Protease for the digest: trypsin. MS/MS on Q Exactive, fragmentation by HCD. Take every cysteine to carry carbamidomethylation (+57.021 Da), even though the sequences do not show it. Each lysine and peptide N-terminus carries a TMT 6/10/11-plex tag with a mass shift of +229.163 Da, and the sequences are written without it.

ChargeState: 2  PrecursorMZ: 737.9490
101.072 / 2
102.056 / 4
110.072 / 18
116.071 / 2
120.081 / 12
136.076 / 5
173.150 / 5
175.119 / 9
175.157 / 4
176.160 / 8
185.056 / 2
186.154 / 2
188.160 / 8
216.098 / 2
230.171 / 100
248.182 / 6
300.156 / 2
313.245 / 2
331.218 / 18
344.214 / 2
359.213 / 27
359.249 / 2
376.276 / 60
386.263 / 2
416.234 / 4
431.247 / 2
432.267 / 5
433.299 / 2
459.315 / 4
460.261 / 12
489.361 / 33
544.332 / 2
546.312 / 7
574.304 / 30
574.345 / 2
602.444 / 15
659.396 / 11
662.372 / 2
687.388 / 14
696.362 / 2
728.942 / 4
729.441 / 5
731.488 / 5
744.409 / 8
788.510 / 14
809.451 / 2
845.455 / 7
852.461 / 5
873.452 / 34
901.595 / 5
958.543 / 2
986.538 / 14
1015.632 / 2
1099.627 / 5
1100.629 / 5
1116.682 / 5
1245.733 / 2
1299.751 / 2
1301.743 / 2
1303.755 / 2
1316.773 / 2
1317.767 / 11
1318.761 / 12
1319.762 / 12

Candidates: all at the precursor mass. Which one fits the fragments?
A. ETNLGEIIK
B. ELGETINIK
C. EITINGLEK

A = ETNLGEIIK.

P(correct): 99%
Peak identities:
y1 376.276
y2 489.361
y3 602.444
y4 731.488
y5 788.510
y6 901.595
y7 1015.632
y8 1116.682
b1 359.213
b2 460.261
b3 574.304
b4 687.388
b5 744.409
b6 873.452
b7 986.538
b8 1099.627
y1-NH3 359.249
a1 331.218
a2 432.267
a3 546.312
a4 659.396
a6 845.455
a7 958.543
precursor-H2O++ 728.942
precursor-NH3++ 729.441
TN internal 216.098
LGE internal 300.156
imm(E) 102.056
whole tag 230.171
b8 M+1 1100.629